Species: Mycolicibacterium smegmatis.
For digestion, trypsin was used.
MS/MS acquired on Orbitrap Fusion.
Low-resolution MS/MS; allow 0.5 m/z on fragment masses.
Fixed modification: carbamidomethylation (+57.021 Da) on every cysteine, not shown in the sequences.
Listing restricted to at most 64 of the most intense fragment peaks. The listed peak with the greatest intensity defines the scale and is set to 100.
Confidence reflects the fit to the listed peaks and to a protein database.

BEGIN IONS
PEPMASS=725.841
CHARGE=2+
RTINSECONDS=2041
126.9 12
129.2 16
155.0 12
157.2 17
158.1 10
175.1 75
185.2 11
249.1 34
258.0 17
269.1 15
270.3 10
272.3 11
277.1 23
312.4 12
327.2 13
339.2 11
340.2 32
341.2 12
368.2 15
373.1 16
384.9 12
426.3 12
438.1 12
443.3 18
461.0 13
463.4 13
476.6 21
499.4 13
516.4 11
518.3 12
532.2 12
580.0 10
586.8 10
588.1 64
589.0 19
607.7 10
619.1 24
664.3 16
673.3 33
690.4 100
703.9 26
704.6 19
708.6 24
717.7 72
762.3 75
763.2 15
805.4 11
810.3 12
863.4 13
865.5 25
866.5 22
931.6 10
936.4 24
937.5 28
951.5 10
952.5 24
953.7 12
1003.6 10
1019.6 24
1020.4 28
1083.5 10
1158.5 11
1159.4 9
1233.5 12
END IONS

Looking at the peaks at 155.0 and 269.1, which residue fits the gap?
The match is asparagine (N): gap 114.1, residue mass 114.0.

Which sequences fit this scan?
GPNVM[Oxidation]AGYLNNER (0.99)

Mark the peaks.
155.0: b_2; 157.2: y_1-H2O; 175.1: y_1; 269.1: b_3; 340.2: a_4; 368.2: b_4; 532.2: y_4; 717.7: prec-NH3 2+; 865.5: y_7; 936.4: y_8; 1083.5: y_9

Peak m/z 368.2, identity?
The peak at m/z 368.2 is b_4: the first 4 residues (GPNV), charge 1+.

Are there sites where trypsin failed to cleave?
None were missed.